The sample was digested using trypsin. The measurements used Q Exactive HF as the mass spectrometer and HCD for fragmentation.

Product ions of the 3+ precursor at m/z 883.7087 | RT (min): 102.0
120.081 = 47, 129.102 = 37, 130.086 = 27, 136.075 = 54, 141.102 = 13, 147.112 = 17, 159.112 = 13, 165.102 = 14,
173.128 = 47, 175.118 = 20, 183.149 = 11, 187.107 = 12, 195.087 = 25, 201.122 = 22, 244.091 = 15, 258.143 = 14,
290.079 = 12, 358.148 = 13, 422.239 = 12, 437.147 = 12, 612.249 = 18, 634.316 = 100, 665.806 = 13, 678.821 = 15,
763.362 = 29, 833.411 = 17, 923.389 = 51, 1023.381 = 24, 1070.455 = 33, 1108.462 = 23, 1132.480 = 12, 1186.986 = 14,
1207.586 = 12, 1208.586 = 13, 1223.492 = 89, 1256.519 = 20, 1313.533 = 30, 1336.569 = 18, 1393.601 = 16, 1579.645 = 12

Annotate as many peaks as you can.
| m/z | ion |
|---|---|
| 147.11 | y1 +K |
| 422.24 | y3 +FQ |
| 634.32 | y5 +PD |
| 763.36 | y6 +E |
| 923.39 | y7 +C(+57.02) |
| 1070.46 | y8 +F |
| 1256.52 | y10 +GE |
| 1313.53 | y11 +G |
| 201.12 | b2 +TV |
| 833.41 | b7 |
| 1108.46 | b9 +C(+57.02)D |
| 1223.49 | b10 +D |
| 612.25 | b10(2+) |
| 1336.57 | b11 +L |
| 1393.60 | b12 +G |
| 1579.65 | b14 +GE |
| 129.10 | y1-18 |
| 130.09 | y1-17 |
| 258.14 | y2-17 |
| 173.13 | a2 |
| 244.09 | int. GGE |
| 290.08 | int. C(+57.02)E |
| 437.15 | int. EFC(+57.02) |
| 120.08 | F immonium |

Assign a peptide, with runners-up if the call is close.
TVFREEAC(+57.02)DDLGGEFC(+57.02)EPDFQK
P(correct): 0.99

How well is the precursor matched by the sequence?
From the calculated m/z, 883.7126, an error of -4.4 ppm follows.

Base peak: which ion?
Peak m/z 634.316 -> y5: the last 5 residues (PDFQK), charge 1+.

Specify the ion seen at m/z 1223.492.
m/z 1223.492 is identified as b10, representing the first 10 residues (TVFREEACDD), charge 1+.